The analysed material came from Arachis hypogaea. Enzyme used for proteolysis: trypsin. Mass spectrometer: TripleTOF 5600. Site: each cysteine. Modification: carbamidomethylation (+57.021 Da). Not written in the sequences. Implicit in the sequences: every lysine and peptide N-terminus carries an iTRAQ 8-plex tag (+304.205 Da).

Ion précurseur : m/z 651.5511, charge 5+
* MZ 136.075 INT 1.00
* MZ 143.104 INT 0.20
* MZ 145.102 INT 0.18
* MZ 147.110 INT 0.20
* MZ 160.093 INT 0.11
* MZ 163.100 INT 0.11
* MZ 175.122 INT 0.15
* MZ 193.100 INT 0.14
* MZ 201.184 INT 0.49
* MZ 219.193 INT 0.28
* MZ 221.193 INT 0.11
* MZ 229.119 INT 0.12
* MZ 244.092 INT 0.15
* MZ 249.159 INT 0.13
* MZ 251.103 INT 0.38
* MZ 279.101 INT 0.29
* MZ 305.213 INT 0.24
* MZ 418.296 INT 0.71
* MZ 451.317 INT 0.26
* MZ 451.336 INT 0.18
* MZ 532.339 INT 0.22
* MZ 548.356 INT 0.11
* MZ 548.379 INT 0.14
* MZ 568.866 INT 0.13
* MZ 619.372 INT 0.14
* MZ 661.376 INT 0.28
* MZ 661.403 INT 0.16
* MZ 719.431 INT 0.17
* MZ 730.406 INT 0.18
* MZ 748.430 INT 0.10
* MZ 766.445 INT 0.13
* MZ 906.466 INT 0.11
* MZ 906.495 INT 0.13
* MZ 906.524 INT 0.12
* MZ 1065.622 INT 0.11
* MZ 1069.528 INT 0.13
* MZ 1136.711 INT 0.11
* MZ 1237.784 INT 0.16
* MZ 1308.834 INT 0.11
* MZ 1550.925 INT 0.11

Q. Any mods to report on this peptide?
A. No, none.

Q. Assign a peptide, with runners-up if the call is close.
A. LNESTGYIDYDQLEATATLFRPK
P(correct): 99%

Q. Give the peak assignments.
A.
136.075	Y immonium
418.296	b1
661.376	b3
451.317	y1
305.213	tag ion
532.339	b2
730.406	b4-H2O
719.431	y10²⁺
244.092	NE internal
548.379	y2
619.372	y8²⁺
568.866	y7²⁺
1069.528	b7
906.495	b6
229.119	ID internal
1550.925	y11
1136.711	y7

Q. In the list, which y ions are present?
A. y1, y2, y7, y8, y10 and y11.